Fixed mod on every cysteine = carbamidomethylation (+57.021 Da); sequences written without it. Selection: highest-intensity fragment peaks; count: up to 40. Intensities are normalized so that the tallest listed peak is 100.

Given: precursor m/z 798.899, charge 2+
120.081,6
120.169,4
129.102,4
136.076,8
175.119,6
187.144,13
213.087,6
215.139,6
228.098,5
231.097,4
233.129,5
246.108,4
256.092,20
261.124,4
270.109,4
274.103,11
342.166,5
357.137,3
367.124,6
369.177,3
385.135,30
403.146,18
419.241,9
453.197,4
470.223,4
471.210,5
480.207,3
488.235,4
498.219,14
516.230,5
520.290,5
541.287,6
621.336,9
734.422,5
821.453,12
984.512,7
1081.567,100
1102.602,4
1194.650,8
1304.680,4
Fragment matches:
- imm F, 120.081
- imm Y, 136.076
- y1, 175.119
- int IT-28, 187.144
- int TE-18, 213.087
- int IT, 215.139
- int TE, 231.097
- int PY-28, 233.129
- a3, 246.108
- b3-18, 256.092
- int PY, 261.124
- b3, 274.103
- b4-18, 385.135
- b4, 403.146
- y3, 419.241
- a5, 488.235
- b5-18, 498.219
- b5, 516.230
- y4, 520.290
- y9(2+), 541.287
- y5, 621.336
- y6, 734.422
- y7, 821.453
- y8, 984.512
- y9, 1081.567
- y10, 1194.650
Peptide call: DGTELPYSITTPFR
How sure: 0.99
Not ruled out: none in contention
Mods: none | Molecular formula: C72H109N17O24 | Matched intensity: 84% | Cleavages seen: 10 of 13 | Neutral mass: 1595.783 Da | Order not shown by the fragments: D1-T3, P12-F13

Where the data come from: Protein cleavage by trypsin. Spectra from Q Exactive HF-X, fragmentation method HCD.